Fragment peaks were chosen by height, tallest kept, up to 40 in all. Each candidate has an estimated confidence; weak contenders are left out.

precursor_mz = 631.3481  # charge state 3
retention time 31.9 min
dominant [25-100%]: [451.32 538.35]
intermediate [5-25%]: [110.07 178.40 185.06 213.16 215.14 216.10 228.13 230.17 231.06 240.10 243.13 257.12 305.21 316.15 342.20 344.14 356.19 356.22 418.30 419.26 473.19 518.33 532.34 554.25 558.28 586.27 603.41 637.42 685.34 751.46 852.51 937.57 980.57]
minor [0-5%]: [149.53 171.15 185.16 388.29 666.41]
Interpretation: DDIELVVQQTNVSK(+304.21), probability 0.99
Elemental formula: C75[13C]7H139N19[15N]2O29
Calculated mass: 1891.0223 Da
Intensity explained: 76%
Bond coverage: 11 of 13
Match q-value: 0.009
From protein: Nascent polypeptide-associated complex subunit alpha (EGD2, P38879)
Taxon: Saccharomyces cerevisiae
Order not shown by the fragments: V7-Q8
Assignments:
185.16,internal-LV-CO
213.16,internal-LV
215.14,internal-IE-CO
216.10,internal-TN
228.13,internal-VQ
231.06,b2
243.13,internal-IE
257.12,internal-QQ
305.21,intact tag
316.15,a3
342.20,internal-ELV
344.14,b3
356.19,internal-VQQ
356.22,internal-IEL
451.32,y1
473.19,b4
538.35,y2
558.28,a5
586.27,b5
637.42,y3
685.34,b6
751.46,y4
852.51,y5
980.57,y6

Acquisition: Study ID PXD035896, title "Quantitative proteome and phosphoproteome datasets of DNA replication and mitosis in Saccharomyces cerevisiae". The sample was prepared from Saccharomyces cerevisiae. Experimental condition: strain: W303; material: cells; genotype: wild type; medium: YEPD (yeast extract, peptone, glucose); method: TMT isobaric labelling. Proteolysis: trypsin. Fragmentation was carried out by HCD.